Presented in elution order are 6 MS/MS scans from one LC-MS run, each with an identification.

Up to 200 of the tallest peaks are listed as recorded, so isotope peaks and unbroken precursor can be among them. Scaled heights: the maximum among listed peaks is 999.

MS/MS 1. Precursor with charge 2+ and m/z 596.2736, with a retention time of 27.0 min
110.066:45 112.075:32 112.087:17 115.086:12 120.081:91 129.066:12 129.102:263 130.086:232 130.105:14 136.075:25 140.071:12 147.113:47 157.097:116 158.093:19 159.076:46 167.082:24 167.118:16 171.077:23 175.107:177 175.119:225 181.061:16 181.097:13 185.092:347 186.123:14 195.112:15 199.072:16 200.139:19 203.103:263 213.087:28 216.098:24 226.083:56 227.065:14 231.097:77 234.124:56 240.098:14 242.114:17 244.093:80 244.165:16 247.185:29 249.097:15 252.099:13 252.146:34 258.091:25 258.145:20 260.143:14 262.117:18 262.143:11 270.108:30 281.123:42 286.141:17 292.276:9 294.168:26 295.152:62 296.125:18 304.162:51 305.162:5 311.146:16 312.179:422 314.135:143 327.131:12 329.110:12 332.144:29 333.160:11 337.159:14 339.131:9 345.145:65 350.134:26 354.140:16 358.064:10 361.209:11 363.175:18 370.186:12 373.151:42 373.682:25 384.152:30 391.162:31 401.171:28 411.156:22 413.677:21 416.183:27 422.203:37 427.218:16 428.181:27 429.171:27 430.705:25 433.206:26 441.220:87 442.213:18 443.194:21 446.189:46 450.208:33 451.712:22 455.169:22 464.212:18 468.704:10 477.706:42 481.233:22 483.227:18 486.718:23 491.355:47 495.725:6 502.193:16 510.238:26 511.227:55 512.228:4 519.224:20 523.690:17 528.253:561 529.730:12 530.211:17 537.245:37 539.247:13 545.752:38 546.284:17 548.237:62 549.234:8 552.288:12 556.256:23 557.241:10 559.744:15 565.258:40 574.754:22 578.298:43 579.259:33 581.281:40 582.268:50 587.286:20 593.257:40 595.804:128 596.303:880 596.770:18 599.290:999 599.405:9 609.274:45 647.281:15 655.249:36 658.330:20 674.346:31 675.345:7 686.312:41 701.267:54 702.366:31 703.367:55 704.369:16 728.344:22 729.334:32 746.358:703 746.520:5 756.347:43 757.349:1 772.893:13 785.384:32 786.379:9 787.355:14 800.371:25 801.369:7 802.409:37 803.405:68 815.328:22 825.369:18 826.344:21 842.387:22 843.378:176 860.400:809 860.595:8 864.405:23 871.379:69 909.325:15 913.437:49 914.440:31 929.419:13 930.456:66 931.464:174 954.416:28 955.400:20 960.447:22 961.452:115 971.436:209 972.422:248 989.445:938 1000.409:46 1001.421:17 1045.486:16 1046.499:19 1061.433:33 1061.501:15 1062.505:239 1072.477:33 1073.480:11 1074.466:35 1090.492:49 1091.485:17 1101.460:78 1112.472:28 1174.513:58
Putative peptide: TTENFASEHR
Probability: 0.99
Modifications: none
Molecular formula: C49H74N16O19
Mass error: +0.9 ppm
Cleavages seen: 9 of 9
Protein match: Aminopeptidase (g.39303, A0A1B6FHQ9)
Interpreted peaks: 112.087 immonium R-NH3 | 120.081 immonium F | 158.093 y1-NH3 | 159.076 int AS | 175.107 a2 | 175.119 y1 | 185.092 b2-H2O | 203.103 b2 | 213.087 int TE-H2O | 216.098 int EN-CO | 226.083 int EN-H2O | 231.097 int TE | 234.124 int NF-CO | 244.093 int EN | 262.117 int NF | 294.168 y2-H2O | 295.152 y2-NH3 | 312.179 y2 | 314.135 b3-H2O | 332.144 b3 | 354.140 int SEH | 373.151 int ENF-H2O | 373.682 y6++ | 391.162 int ENF | 428.181 b4-H2O | 430.705 y7++ | 441.220 y3 | 446.189 b4 | 486.718 y8-NH3++ | 510.238 y4-H2O | 511.227 y4-NH3 | 512.228 y4-NH3 isotope | 528.253 y4 | 545.752 y9++ | 565.258 a5 | 581.281 y5-H2O | 582.268 y5-NH3 | 593.257 b5 | 599.290 y5 | 728.344 y6-H2O | 729.334 y6-NH3 | 746.358 y6 | 842.387 y7-H2O | 843.378 y7-NH3 | 860.400 y7 | 971.436 y8-H2O | 972.422 y8-NH3 | 989.445 y8 | 1000.409 b9-NH3 | 1072.477 y9-H2O | 1073.480 y9-H2O isotope | 1090.492 y9
Probable second peptide in the scan: KMQQQLEER, charge 2, m/z 595.30; its peaks: 260.143 b2 | 304.162 y2 | 433.206 y3 | 674.346 y5 | 802.409 y6 | 1061.501 y8

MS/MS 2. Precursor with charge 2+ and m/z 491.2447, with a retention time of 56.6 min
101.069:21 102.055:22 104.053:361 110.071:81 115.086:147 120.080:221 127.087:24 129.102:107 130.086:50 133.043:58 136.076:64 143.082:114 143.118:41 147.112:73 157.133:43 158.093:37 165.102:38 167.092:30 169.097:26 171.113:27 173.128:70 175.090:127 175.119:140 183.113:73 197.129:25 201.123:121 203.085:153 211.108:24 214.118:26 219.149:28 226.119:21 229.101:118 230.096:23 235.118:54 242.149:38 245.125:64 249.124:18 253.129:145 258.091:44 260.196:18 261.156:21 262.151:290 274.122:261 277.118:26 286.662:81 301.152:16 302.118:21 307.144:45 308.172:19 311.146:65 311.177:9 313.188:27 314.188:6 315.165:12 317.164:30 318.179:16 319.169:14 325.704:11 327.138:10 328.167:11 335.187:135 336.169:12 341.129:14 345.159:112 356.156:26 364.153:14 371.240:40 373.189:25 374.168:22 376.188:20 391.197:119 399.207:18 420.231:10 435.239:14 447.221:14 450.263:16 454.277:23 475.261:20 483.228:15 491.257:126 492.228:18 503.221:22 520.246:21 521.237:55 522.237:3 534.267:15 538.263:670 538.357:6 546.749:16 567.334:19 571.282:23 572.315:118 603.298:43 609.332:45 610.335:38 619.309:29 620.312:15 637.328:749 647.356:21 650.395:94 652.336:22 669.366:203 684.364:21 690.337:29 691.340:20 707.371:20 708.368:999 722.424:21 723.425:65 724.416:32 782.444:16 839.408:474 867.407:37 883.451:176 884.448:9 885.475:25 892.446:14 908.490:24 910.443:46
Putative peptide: AAMAVFESR
Probability: 0.99
Modifications: none
Molecular formula: C42H68N12O13S
Mass error: -0.1 ppm
Cleavages seen: 8 of 8
Protein match: Proteasome subunit beta (g.23114, A0A1B6H327)
Interpreted peaks: 102.055 immonium E | 104.053 immonium M | 115.086 a2 | 120.080 immonium F | 143.082 b2 | 143.118 int AV-CO | 158.093 y1-NH3 | 171.113 int AV | 175.090 int AM-CO | 175.119 y1 | 203.085 int AM | 245.125 y2-NH3 | 249.124 int FE-CO | 262.151 y2 | 274.122 b3 | 277.118 int FE | 317.164 a4 | 318.179 int AVF | 319.169 y5++ | 345.159 b4 | 364.153 int FES | 373.189 int AMAV | 374.168 y3-NH3 | 376.188 int VFE | 391.197 y3 | 447.221 int AVFE | 520.246 y4-H2O | 521.237 y4-NH3 | 522.237 y4-NH3 isotope | 538.263 y4 | 637.328 y5 | 708.368 y6 | 839.408 y7 | 910.443 y8

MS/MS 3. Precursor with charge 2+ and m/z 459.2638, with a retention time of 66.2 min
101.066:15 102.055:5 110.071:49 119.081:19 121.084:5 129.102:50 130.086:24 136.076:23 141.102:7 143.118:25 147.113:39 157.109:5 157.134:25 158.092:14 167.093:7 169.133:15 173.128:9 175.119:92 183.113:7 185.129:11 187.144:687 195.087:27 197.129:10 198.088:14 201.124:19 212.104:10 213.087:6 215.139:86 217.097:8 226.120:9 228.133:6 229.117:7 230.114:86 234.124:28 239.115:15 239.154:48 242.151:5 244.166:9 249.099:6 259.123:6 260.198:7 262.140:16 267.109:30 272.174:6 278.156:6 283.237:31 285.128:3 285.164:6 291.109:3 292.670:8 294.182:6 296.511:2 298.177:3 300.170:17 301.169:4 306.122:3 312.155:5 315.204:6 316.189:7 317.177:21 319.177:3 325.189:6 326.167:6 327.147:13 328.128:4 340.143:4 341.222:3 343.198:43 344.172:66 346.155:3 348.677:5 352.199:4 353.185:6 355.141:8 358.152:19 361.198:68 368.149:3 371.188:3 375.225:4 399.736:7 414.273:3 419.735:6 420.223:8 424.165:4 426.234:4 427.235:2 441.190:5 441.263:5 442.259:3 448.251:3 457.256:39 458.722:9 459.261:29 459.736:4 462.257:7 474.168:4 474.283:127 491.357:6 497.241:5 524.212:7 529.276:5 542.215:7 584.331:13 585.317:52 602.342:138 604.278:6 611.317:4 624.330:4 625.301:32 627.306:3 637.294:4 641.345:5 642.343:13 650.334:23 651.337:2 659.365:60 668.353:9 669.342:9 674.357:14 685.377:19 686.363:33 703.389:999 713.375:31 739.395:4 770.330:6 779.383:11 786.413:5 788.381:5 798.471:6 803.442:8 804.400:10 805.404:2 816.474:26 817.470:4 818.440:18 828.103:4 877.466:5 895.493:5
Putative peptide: TITQLWR
Probability: 0.99
Modifications: none
Molecular formula: C42H68N12O11
Mass error: -0.0 ppm
Cleavages seen: 6 of 6
Protein match: Probable methylmalonate-semialdehyde/malonate-semialdehyde dehydrogenase [acylating], mitochondrial (g.40627, A0A1B6FTY0)
Interpreted peaks: 157.109 y1-H2O | 158.092 y1-NH3 | 175.119 y1 | 187.144 a2 | 197.129 b2-H2O | 212.104 int TQ-H2O | 215.139 b2 | 230.114 int TQ | 242.151 int QL | 272.174 int LW-CO | 298.177 b3-H2O | 300.170 int LW | 316.189 b3 | 325.189 int ITQ-H2O | 343.198 int ITQ | 344.172 y2-NH3 | 352.199 y5++ | 361.198 y2 | 399.736 y6-H2O++ | 426.234 b4-H2O | 427.235 b4-H2O isotope | 457.256 y3-NH3 | 474.283 y3 | 529.276 int TQLW | 584.331 y4-H2O | 585.317 y4-NH3 | 602.342 y4 | 685.377 y5-H2O | 686.363 y5-NH3 | 703.389 y5 | 798.471 y6-H2O | 816.474 y6 | 817.470 y6 isotope

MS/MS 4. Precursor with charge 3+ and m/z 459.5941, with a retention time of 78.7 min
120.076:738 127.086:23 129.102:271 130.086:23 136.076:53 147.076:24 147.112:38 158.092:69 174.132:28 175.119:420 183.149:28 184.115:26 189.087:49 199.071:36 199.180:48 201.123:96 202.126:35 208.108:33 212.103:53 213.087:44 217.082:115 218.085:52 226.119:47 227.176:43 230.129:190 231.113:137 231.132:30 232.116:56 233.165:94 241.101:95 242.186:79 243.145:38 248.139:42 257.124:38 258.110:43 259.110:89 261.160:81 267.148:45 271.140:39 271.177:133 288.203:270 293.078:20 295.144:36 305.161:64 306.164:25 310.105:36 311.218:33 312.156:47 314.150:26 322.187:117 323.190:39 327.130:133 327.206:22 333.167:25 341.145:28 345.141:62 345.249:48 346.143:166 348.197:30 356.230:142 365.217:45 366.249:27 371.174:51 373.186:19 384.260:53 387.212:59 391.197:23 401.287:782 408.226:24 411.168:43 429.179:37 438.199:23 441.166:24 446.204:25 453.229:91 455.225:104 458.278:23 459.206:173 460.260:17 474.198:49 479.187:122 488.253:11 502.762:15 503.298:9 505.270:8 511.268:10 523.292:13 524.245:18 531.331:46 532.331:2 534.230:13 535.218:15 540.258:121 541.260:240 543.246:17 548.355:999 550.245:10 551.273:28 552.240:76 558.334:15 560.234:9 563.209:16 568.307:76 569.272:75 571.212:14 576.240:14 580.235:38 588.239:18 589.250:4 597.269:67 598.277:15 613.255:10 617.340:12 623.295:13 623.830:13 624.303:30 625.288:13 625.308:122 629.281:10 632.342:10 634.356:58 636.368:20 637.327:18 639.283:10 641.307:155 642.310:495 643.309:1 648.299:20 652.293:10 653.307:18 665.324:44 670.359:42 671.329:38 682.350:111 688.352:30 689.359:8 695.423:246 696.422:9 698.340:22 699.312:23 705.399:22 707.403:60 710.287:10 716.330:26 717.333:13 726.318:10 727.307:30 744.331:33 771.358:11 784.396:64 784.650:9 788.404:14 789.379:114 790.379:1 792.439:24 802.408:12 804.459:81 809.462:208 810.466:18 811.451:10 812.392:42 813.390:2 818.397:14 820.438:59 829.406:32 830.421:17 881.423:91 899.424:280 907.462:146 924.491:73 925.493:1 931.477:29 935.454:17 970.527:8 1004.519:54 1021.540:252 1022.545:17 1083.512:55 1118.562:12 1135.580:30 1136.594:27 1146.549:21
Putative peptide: IKNPDNFFLLR
Probability: 0.98
Modifications: none
Molecular formula: C65H101N17O16
Mass error: -0.5 ppm
Cleavages seen: 10 of 10
Protein match: Serine/threonine-protein phosphatase (g.5197, A0A1B6G3M5)
Interpreted peaks: 158.092 y1-NH3 | 175.119 y1 | 242.186 b2 | 271.177 y2-NH3 | 288.203 y2 | 327.130 int NPD | 333.167 b6-NH3++ | 356.230 b3 | 384.260 y3-NH3 | 401.287 y3 | 408.226 int FFL | 455.225 int KNPD | 474.198 int PDNF | 502.762 y8-NH3++ | 531.331 y4-NH3 | 532.331 y4-NH3 isotope | 548.355 y4 | 568.307 b5 | 623.830 y10-NH3++ | 632.342 y10++ | 665.324 b6-NH3 | 682.350 b6 | 695.423 y5 | 696.422 y5 isotope | 792.439 y6-NH3 | 809.462 y6 | 810.466 y6 isotope | 812.392 b7-NH3 | 813.390 b7-NH3 isotope | 907.462 y7-NH3 | 924.491 y7 | 925.493 y7 isotope | 1004.519 y8-NH3 | 1021.540 y8 | 1022.545 y8 isotope | 1118.562 y9-NH3 | 1135.580 y9 | 1136.594 y9 isotope

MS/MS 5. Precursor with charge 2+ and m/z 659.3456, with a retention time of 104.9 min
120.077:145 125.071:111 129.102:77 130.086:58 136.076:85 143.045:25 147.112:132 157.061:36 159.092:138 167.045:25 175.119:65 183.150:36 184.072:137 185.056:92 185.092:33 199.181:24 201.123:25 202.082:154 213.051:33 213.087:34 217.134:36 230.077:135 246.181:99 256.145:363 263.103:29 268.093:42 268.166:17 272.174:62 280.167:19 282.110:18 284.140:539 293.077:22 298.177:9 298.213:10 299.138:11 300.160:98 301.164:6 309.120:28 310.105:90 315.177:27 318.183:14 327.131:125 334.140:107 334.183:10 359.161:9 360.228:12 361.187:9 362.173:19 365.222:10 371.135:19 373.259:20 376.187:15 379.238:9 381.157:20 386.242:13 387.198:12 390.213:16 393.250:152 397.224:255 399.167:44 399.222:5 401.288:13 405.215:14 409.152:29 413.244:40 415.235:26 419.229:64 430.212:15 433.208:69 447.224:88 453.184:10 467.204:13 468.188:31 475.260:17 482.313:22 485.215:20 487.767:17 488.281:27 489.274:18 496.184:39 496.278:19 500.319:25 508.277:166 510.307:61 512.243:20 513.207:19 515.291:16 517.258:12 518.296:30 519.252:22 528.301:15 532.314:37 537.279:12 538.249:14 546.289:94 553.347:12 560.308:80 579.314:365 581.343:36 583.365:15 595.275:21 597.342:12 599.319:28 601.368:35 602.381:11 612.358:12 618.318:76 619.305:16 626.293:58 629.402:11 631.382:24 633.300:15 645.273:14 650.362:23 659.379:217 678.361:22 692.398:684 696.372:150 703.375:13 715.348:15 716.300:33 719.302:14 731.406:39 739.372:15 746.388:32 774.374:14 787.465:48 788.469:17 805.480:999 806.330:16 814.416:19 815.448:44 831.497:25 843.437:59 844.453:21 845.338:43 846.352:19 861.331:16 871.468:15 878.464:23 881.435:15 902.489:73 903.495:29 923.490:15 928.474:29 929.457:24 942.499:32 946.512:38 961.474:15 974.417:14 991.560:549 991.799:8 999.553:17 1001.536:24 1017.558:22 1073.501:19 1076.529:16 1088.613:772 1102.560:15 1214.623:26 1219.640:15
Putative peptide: NDPWLLADFVK
Probability: 0.99
Modifications: none
Molecular formula: C63H92N14O17
Mass error: +0.1 ppm
Cleavages seen: 9 of 10
Protein match: Malate dehydrogenase (g.25385, A0A1B6GDQ8)
Interpreted peaks: 129.102 y1-H2O | 130.086 y1-NH3 | 147.112 y1 | 159.092 immonium W | 185.092 int DP-CO | 202.082 a2 | 213.051 b2-NH3 | 213.087 int DP | 230.077 b2 | 246.181 y2 | 256.145 int PW-CO | 263.103 int DF | 284.140 int PW | 298.213 int LLA | 299.138 a3 | 309.120 b3-H2O | 310.105 b3-NH3 | 327.131 b3 | 334.140 int ADF | 362.173 int DFV | 393.250 y3 | 397.224 int PWL | 399.167 int DPW | 433.208 int ADFV | 447.224 int LADF | 485.215 a4 | 487.767 y8-NH3++ | 496.184 b4-NH3 | 508.277 y4 | 510.307 int PWLL | 513.207 b4 | 579.314 y5 | 581.343 int PWLLA | 626.293 b5 | 692.398 y6 | 696.372 int PWLLAD | 739.372 b6 | 787.465 y7-H2O | 788.469 y7-H2O isotope | 805.480 y7 | 991.560 y8 | 1088.613 y9

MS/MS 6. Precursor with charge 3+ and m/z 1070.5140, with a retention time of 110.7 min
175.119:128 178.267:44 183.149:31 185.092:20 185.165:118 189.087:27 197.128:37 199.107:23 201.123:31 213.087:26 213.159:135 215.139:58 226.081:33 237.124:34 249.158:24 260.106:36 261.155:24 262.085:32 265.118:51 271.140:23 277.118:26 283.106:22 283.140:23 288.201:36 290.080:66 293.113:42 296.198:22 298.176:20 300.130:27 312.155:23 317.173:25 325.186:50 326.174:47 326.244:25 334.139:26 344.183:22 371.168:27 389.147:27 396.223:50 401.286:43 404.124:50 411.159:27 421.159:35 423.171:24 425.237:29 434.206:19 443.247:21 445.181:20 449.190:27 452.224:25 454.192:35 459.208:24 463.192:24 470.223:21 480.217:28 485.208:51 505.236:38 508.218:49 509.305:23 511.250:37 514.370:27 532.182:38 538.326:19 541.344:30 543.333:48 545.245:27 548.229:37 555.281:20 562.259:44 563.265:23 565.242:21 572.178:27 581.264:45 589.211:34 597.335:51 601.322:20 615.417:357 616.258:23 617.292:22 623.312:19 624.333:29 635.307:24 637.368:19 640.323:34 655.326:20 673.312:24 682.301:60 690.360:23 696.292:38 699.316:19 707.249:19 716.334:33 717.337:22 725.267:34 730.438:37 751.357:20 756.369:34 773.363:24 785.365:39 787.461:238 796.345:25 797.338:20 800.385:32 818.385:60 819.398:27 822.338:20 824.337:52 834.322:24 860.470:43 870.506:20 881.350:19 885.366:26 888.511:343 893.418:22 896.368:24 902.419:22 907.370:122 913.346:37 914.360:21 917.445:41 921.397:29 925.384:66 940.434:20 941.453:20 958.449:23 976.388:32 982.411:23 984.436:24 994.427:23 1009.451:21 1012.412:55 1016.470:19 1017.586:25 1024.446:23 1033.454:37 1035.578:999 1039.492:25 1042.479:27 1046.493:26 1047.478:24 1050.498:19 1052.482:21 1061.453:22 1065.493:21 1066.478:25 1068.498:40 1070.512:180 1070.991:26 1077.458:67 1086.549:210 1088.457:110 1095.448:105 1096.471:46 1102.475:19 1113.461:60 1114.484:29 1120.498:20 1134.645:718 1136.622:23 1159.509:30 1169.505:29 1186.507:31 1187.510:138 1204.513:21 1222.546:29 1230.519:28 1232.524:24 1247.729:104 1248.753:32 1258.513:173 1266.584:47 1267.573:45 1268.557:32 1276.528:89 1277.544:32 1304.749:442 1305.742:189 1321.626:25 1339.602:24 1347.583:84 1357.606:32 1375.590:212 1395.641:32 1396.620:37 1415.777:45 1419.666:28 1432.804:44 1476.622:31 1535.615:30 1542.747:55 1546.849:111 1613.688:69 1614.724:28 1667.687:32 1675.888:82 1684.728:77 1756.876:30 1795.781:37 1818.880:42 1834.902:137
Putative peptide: STPGHTNGC[Carbamidomethyl]VTYVC[Carbamidomethyl]ENQGLVFTGDTLLIR
Probability: 0.99
Modifications: carbamidomethylation on C9 and carbamidomethylation on C14
Molecular formula: C137H217N39O46S2
Mass error: -2.5 ppm
Cleavages seen: 18 of 28
Protein match: Persulfide dioxygenase ETHE1, mitochondrial (g.29162, A0A1B6FJV1)
Interpreted peaks: 175.119 y1 | 185.165 int LV-CO | 189.087 b2 | 197.128 int TL-H2O | 199.107 int TP | 201.123 int VT | 213.159 int LV | 215.139 int TL | 237.124 int TY-CO | 260.106 int C[Carbamidomethyl]V | 262.085 int C[Carbamidomethyl]E-CO | 265.118 int TY | 288.201 y2 | 290.080 int C[Carbamidomethyl]E | 300.130 int NQG | 389.147 int VC[Carbamidomethyl]E | 401.286 y3 | 404.124 int C[Carbamidomethyl]EN | 423.171 int YVC[Carbamidomethyl] | 443.247 int DTLL | 452.224 a5 | 480.217 b5 | 514.370 y4 | 532.182 int C[Carbamidomethyl]ENQ | 548.229 b11-NH3++ | 581.264 b6 | 615.417 y5 | 730.438 y6 | 787.461 y7 | 870.506 y8-H2O | 888.511 y8 | 1035.578 y9 | 1070.512 precursor+++ | 1095.448 b11-NH3 | 1134.645 y10 | 1247.729 y11 | 1258.513 b12-NH3 | 1304.749 y12 | 1305.742 y12 isotope | 1396.620 b26-NH3++ | 1415.777 y13-NH3 | 1432.804 y13 | 1546.849 y14 | 1675.888 y15 | 1818.880 y16-NH3

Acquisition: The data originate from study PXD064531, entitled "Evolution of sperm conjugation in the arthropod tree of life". Experimental condition: organism: Cuerna striata; material: spermatostyles (pooled from several males); extract: SDS-PAGE gel slice, in-gel tryptic digest; fraction: gel slice 3. Digest: trypsin. Instrument = Orbitrap Fusion Lumos.